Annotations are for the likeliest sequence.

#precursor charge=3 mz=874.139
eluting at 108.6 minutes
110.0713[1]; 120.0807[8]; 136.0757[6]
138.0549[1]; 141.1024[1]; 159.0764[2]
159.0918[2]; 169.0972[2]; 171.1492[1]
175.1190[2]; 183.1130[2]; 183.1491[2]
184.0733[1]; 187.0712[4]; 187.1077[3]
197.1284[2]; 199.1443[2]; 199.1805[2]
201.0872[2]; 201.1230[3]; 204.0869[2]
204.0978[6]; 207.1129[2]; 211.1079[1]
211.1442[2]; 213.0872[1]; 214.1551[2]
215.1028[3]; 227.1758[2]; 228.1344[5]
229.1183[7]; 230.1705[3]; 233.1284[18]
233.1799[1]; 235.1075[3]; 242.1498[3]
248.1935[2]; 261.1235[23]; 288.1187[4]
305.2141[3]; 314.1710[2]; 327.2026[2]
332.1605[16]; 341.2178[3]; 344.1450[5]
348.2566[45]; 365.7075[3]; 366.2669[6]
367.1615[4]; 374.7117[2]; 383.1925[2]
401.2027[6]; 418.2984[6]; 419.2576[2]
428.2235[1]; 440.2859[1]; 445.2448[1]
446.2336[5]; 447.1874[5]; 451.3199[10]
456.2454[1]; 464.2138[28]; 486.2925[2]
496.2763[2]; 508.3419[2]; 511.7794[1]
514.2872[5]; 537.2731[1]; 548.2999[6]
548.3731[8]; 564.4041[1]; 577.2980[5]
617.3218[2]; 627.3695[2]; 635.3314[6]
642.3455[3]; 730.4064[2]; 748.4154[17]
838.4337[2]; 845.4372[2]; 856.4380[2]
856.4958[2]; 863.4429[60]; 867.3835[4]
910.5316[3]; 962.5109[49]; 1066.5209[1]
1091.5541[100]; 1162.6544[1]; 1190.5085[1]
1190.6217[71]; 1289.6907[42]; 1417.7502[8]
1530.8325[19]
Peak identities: immonium Y at 136.08; int SA at 159.08; int VV-28 at 171.15; int SI-18 at 183.11; int LP-28 at 183.15; y2-17 at 187.07; int DV-28 at 187.11; int VV at 199.14; int LI-28 at 199.18; int AE at 201.09; int SI at 201.12; y2 at 204.10; int YA-28 at 207.11; int LP at 211.14; int QL-28 at 214.16; int DV at 215.10; int LI at 227.18; int VQ at 228.13; int ID at 229.12; int PY-28 at 233.13; int YA at 235.11; int QL at 242.15; int PY at 261.12; int SAE at 288.12; intact tag at 305.21; int AEI at 314.17; int VVQ at 327.20; int PYA at 332.16; int VQL at 341.22; int DVE at 344.15; y3 at 367.16; int ISAE at 401.20; b1 at 419.26; int VVQL at 440.29; int LPYA at 445.24; y4-17 at 447.19; int EVVQ at 456.25; y4 at 464.21; b2 at 548.30; y5 at 577.30; b3-18 at 617.32; b3 at 635.33; b4-18 at 730.41; b4 at 748.42; b5-18 at 845.44; b5 at 863.44; b6 at 962.51; b7 at 1091.55; b8 at 1190.62; b9 at 1289.69; b10 at 1417.75; b11 at 1530.83
Ranked matches:
  [TMTpro]-NESIDVEVVQLISAEILPYAN | almost certain, 99%
Elemental formula: C111[13C]7H191N25[15N]2O39
Theoretical neutral mass: 2619.3968 Da
Share of listed intensity explained: 79%
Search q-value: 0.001
Neutral mass: 2619.395 Da
Cleavage: one end was not made by the enzyme
Residues the ladder does not order: I12-I16, A20-N21

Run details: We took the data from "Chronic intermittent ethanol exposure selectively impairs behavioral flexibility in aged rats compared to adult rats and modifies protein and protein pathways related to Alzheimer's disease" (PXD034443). The sample was taken from Rattus norvegicus. The sample: material: hippocampus; time: young adult (8 weeks old at start); tmt mix: ethanol gavage and water gavage rats; fraction: 22. Digestion of the proteins employed trypsin. Spectra were acquired on Q Exactive HF.